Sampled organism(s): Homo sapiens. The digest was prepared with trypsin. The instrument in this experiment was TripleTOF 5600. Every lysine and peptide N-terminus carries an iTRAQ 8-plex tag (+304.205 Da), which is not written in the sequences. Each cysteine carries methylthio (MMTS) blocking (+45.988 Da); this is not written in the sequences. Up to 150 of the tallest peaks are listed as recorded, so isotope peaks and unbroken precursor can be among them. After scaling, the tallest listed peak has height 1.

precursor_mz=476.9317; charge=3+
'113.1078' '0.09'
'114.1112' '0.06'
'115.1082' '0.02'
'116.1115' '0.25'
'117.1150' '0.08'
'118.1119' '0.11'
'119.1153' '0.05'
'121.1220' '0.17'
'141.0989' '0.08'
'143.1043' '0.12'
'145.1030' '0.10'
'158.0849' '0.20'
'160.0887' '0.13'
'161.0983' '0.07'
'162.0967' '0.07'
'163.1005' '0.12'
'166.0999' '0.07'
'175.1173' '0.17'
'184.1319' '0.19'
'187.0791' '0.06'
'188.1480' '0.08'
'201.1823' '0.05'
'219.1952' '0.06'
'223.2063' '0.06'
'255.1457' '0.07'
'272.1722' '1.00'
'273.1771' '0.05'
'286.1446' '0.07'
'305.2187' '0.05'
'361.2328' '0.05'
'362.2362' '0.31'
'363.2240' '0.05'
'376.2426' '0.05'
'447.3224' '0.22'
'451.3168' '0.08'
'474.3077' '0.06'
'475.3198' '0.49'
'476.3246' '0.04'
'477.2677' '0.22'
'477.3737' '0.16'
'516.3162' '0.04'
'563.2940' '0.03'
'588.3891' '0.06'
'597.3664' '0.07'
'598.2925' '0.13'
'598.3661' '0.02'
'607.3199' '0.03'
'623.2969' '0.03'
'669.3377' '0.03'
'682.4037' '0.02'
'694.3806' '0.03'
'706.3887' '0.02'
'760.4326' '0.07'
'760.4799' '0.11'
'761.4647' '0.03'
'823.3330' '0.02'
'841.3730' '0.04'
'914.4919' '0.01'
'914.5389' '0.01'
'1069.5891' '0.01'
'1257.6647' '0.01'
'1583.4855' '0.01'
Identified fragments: 175.1173 -> y1+ +R, 272.1722 -> y2+ +P, 598.2925 -> y5+ +PND, 669.3377 -> y6+ +A, 841.3730 -> y8+ +GD, 362.2362 -> b1+ +G, 475.3198 -> b2+ +L, 255.1457 -> y2-NH3+, 447.3224 -> a2+, 113.1078 -> tag reporter, 114.1112 -> tag reporter, 115.1082 -> tag reporter, 116.1115 -> tag reporter, 117.1150 -> tag reporter, 118.1119 -> tag reporter, 119.1153 -> tag reporter, 121.1220 -> tag reporter, 273.1771 -> y2+ isotope, 476.3246 -> b2+ isotope
Possible identities: {"GLLGDAPNDPR": 0.99}
Elemental formula: C54[13C]7H101N18[15N]O20; Theoretical neutral mass: 1427.7675 Da; Bond coverage: 7 of 10; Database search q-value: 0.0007; Order taken from the database: G4-D5, P7-D9